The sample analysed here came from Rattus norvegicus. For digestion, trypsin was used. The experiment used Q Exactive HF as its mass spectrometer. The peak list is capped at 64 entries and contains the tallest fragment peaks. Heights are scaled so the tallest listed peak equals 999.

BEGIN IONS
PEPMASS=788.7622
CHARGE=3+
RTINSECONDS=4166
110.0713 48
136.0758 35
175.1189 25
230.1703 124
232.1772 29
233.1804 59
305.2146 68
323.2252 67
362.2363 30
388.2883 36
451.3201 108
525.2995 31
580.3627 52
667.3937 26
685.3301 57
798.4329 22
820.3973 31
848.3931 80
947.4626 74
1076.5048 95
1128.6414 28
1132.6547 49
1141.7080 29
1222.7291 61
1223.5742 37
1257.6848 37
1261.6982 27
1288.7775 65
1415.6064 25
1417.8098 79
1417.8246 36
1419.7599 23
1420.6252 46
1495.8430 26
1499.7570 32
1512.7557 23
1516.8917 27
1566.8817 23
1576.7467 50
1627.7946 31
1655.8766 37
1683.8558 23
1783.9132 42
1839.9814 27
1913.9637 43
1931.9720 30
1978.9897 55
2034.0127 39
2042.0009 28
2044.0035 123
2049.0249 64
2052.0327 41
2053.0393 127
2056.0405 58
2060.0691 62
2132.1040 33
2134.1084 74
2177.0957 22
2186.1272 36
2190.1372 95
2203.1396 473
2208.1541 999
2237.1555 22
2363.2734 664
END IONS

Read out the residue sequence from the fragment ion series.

Given a precursor m/z of 788.7622 and a charge of 3+, the neutral mass equals 2363.265 Da.

Starting from water plus a proton (19.018), the y series reads from the C-terminus:
y1 451.3201: +432.3023 = K(+304.21)
y2 580.3627: +129.0426 = E
y4 1141.7080: +561.3453 = tentatively E + K(+304.21), order unknown
y5 1288.7775: +147.0695 = F
y6 1417.8246: +129.0471 = E
y7 1516.8917: +99.0671 = V
y9 1839.9814: +323.0897 = tentatively C(+57.02) + Y, order unknown
The last y ion falls 524.29 short of MH+, which corresponds to tentatively G + Y, after taking off the terminal +304.21, order unknown

The b-ion series, read from the N-terminus, with a start of 1.007 (one proton):
b1 362.2363: +361.2290 = G with the terminal +304.21
b2 525.2995: +163.0632 = Y
b3 685.3301: +160.0306 = C(+57.02)
b4 848.3931: +163.0630 = Y
b5 947.4626: +99.0695 = V
b6 1076.5048: +129.0422 = E
b7 1223.5742: +147.0694 = F
b8 1655.8766: +432.3024 = K(+304.21)
b10 1913.9637: +258.0871 = perhaps E + E
From the last b ion up to MH+ less water: 432.30 = K(+304.21)

Given the precursor mass, the b ion at 1655.8766 and the y ion at 580.3627 break bonds that are 129.04 apart: E

The matched sequence, (tmtpro)-GYC(cam)YVEFK(tmtpro)EEK(tmtpro), has a theoretical mass of 2363.265 Da.

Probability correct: 0.99
Explained peaks: 136.0758 immonium Y; 305.2146 cleaved tag; 362.2363 b1; 451.3201 y1; 525.2995 b2; 580.3627 y2; 685.3301 b3; 820.3973 a4; 848.3931 b4; 947.4626 b5; 1076.5048 b6; 1141.7080 y4; 1223.5742 b7; 1288.7775 y5; 1417.8246 y6; 1516.8917 y7; 1655.8766 b8; 1839.9814 y9; 1913.9637 b10